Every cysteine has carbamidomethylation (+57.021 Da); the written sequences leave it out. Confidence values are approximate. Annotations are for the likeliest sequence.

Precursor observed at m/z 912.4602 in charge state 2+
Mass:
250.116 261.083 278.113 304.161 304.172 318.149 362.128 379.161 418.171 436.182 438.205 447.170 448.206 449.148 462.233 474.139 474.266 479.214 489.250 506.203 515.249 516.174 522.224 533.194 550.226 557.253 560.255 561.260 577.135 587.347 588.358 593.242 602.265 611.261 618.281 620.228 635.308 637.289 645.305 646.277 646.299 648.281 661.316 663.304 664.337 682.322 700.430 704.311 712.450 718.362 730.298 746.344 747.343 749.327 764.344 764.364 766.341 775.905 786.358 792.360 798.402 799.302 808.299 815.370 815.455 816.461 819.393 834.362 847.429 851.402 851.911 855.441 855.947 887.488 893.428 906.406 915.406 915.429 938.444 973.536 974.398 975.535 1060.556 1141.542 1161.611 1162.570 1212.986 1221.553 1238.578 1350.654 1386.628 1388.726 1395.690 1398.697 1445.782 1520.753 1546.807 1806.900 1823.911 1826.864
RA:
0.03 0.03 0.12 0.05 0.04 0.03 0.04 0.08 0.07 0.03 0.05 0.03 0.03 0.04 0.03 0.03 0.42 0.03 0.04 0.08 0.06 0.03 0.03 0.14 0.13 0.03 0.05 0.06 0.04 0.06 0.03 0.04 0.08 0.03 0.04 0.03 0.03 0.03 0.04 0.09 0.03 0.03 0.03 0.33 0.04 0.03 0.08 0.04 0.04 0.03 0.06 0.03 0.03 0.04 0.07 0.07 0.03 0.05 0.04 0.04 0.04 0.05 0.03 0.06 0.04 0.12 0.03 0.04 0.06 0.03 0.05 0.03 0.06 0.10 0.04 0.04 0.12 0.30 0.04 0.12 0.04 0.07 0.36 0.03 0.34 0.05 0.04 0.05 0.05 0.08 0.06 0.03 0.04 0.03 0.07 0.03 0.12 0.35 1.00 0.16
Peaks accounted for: {"304.161": "y2+", "474.266": "y4+", "587.347": "y5+", "700.430": "y6+", "815.455": "y7+", "973.536": "y9+", "1060.556": "y10+", "1161.611": "y11+", "1388.726": "y13+", "1445.782": "y14+", "1546.807": "y15+", "855.441": "y16++", "278.113": "b2+", "379.161": "b3+", "436.182": "b4+", "550.226": "b5+", "663.304": "b6+", "764.364": "b7+", "851.402": "b8+", "1350.654": "b13+", "1520.753": "b15+", "261.083": "b2-NH3+", "362.128": "b3-NH3+", "418.171": "b4-H2O+", "533.194": "b5-NH3+", "645.305": "b6-H2O+", "646.277": "b6-NH3+", "746.344": "b7-H2O+", "747.343": "b7-NH3+", "834.362": "b8-NH3+", "250.116": "a2+", "1823.911": "prec+", "855.947": "y16++ M+1"}
Match: NYTGNLTSSADIIGLER
Certainty: 0.99
Modifications: none; Theoretical neutral mass: 1822.9061 Da; Error: -0.1 ppm; Explained intensity: 53%; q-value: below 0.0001; Protein: SusC-like TonB-dependent receptor (Fjoh_2008, A5FIC5); Residues: 364-380; Precursor neutral mass: 1822.906 Da; Order taken from the database: S9-A10, G14-L15, E16-R17

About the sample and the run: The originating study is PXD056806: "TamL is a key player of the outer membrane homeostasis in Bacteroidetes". Sample source (organism): Flavobacterium johnsoniae. Experimental condition: medium: CYE medium. The protease here was trypsin. Measured on timsTOF Pro.